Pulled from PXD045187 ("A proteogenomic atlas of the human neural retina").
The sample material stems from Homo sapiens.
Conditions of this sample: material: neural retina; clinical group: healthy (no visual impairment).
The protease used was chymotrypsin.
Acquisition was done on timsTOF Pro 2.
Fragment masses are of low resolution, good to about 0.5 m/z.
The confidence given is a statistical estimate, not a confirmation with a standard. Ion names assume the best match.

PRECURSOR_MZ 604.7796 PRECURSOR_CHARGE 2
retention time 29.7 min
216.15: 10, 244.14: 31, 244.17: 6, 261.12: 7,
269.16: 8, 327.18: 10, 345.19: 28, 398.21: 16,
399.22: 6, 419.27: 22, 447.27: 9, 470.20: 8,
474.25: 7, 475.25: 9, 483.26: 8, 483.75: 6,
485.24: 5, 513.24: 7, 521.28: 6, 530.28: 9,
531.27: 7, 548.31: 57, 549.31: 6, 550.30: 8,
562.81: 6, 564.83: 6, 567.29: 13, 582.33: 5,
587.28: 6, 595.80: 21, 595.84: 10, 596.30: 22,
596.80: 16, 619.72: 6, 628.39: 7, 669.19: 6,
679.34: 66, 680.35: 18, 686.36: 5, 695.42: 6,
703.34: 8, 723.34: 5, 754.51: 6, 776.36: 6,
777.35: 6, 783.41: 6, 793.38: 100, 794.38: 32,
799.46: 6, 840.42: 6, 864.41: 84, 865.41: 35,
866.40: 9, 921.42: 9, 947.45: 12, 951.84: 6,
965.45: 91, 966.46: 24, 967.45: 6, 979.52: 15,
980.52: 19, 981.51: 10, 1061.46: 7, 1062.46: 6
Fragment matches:
y3: 419.27
y4: 548.31
y5: 679.34
y6: 793.38
y7: 864.41
y8: 965.45
y8(2+): 483.26
b2: 244.14
b3: 345.19
b5: 530.28
y6-NH3: 776.36
y8-H2O: 947.45
y9-H2O(2+): 567.29
b3-H2O: 327.18
b4-H2O: 398.21
b5-NH3: 513.24
a2: 216.15
p-H2O(2+): 595.80
y4 M+1: 549.31
y5 M+1: 680.35
y6 M+1: 794.38
y7 M+1: 865.41
y8 M+1: 966.46
Candidate: GWTANMERIM
Match confidence: firm, 99%
Also possible: none found
Calculated monoisotopic mass: 1207.5478 Da; Precursor error: -2.6 ppm; Share of listed intensity explained: 69%; Neutral mass: 1207.545 Da